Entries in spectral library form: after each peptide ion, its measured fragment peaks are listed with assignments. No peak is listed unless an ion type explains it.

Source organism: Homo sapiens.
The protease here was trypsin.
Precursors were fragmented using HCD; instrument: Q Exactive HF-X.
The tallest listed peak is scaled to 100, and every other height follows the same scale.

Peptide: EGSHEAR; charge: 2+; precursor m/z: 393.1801
84.045; 13 <imm. E-H2O>
102.055; 47 <a1>
110.072; 100 <imm. H>
112.087; 9 <imm. R-NH3>
175.119; 19 <y1>
246.157; 33 <y2>
256.632; 37 <y4++>
300.146; 19 <y5++>
328.656; 17 <y6++>
375.195; 22 <y3>
384.174; 96 <p-H2O++>
512.253; 9 <y4>
Match probability: 0.99

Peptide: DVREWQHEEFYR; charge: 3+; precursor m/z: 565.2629
120.081; 49 <imm. F>
136.076; 93 <imm. Y>
158.092; 16 <y1-NH3>
159.092; 25 <imm. W>
175.119; 85 <y1>
187.107; 44 <a2>
321.155; 13 <y2-NH3>
440.701; 56 <y6++>
476.226; 33 <b7++>
485.246; 27 <y3>
526.919; 89 <y11+++>
540.746; 26 <b8++>
559.258; 18 <p-H2O+++>
559.587; 43 <p-NH3+++>
596.276; 13 <y4-H2O>
605.263; 20 <b9++>
614.293; 67 <y4>
686.330; 26 <b5>
731.823; 15 <y10-NH3++>
743.334; 100 <y5>
786.386; 15 <a6>
814.384; 80 <b6>
880.394; 37 <y6>
Match probability: 0.99